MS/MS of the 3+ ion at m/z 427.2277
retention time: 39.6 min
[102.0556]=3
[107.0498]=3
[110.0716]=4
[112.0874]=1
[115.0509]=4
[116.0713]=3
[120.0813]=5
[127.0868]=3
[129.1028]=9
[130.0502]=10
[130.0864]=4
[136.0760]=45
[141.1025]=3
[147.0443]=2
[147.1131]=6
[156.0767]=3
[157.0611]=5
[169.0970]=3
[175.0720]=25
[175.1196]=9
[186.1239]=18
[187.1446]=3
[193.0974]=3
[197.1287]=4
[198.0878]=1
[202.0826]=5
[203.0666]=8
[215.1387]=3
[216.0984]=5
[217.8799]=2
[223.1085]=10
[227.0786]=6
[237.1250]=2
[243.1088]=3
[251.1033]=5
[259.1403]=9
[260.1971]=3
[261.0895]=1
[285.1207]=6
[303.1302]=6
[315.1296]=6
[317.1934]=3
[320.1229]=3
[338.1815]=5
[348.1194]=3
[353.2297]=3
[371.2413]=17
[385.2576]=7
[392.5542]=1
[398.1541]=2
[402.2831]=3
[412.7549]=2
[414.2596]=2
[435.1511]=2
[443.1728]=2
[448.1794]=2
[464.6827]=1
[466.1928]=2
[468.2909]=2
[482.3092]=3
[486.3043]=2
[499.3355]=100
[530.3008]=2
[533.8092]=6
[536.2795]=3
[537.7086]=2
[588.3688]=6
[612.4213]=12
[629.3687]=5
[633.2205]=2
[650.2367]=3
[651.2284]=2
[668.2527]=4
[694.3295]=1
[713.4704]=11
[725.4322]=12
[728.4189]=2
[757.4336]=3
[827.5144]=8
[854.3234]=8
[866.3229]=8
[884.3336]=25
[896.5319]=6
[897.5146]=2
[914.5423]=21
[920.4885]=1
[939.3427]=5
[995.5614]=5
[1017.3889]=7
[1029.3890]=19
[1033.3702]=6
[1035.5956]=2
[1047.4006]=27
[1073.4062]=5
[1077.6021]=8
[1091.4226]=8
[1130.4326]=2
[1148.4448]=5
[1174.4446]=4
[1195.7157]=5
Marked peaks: 147.1131 is y1 +K, 402.2831 is y3 +VR, 499.3355 is y4 +P, 612.4213 is y5 +L, 713.4704 is y6 +T, 827.5144 is y7 +N, 414.2596 is y7²⁺, 914.5423 is y8 +S, 1077.6021 is y9 +Y, 203.0666 is b2 +DS, 668.2527 is b6, 129.1028 is y1-H2O, 130.0864 is y1-NH3, 385.2576 is y3-NH3, 482.3092 is y4-NH3, 896.5319 is y8-H2O, 897.5146 is y8-NH3, 530.3008 is y9-H2O²⁺, 348.1194 is b3-H2O, 435.1511 is b4-H2O, 650.2367 is b6-H2O, 651.2284 is b6-NH3, 175.0720 is a2, 187.1446 is TL-CO internal, 197.1287 is PV internal, 198.0878 is NT-H2O internal, 202.0826 is SN internal, 215.1387 is TL internal, 216.0984 is NT internal, 223.1085 is SY-CO internal, 251.1033 is SY internal, 285.1207 is SNT-H2O internal, 303.1302 is SNT internal, 353.2297 is PVR internal, 466.1928 is YSNT internal, 112.0874 is imm(R-NH3), 136.0760 is imm(Y)
Shortlist:
1) DSYSNTLPVRK (99%)
Mods: none; Monoisotopic mass: 1278.6568 Da; Error: +3.5 ppm; Matched intensity: 51%; Bond coverage: 8 of 10

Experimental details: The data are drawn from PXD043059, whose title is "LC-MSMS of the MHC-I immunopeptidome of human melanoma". Sample source (organism): Homo sapiens. Experimental condition: extract: MHC class I immunoprecipitated peptides. The spectra come from peptides that were not subjected to protease digestion. Acquired on orbitrap.